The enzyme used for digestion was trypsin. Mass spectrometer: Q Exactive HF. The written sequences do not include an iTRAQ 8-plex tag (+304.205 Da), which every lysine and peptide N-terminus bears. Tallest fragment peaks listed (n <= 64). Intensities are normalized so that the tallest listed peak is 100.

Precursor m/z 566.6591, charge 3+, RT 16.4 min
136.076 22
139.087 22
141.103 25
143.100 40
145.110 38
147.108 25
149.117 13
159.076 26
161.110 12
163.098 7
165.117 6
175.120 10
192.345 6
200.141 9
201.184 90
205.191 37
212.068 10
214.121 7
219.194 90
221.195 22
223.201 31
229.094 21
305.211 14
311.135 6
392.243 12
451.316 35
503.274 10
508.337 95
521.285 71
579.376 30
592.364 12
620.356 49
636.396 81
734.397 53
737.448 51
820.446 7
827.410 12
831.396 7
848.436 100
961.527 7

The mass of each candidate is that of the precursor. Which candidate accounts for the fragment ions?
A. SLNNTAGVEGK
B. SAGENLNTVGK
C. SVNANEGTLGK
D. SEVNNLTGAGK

D

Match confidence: 0.99
Marked peaks:
159.076  internal TG
229.094  internal NN
305.211  intact tag
392.243  b1+
451.316  y1+
503.274  b2-H2O+
508.337  y2+
521.285  b2+
579.376  y3+
592.364  a3+
620.356  b3+
636.396  y4+
734.397  b4+
737.448  y5+
820.446  a5+
848.436  b5+
961.527  b6+